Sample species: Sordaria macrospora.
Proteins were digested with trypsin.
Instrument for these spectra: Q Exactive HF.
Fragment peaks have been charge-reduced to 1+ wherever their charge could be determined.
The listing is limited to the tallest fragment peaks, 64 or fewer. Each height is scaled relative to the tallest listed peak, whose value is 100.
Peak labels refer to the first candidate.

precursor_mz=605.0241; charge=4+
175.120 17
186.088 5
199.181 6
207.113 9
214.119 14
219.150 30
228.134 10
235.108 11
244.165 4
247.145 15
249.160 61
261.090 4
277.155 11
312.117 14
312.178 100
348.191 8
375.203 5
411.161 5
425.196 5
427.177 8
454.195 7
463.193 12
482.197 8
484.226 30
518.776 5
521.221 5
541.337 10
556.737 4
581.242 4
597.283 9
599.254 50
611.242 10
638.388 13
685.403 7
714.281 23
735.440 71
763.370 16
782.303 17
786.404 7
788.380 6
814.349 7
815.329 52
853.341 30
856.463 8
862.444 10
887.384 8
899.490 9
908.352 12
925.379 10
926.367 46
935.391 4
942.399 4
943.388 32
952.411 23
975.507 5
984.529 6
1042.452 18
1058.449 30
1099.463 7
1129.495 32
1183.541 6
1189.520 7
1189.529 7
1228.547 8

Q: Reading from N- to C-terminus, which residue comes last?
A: R (arginine).

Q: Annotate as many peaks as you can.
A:
y1 175.120
y2 312.178
y4 484.226
y5 599.254
y6 714.281
y7 815.329
y8 943.388
y9 1042.452
y10 1189.520
b2 277.155
b8 887.384
b10 1058.449
b11 1129.495
b12 1228.547
y5-H2O 581.242
y8-H2O 925.379
y8-NH3 926.367
y8-H2O 2+ 463.193
b10-NH3 2+ 521.221
b11-NH3 2+ 556.737
a2 249.160
NA internal 186.088
VF-CO internal 219.150
VQ internal 228.134
VF internal 247.145
FVQ internal 375.203
TGHD internal 411.161

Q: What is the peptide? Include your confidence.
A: YITGHDAEGNAVFVQTDN(deam)GDHR 99%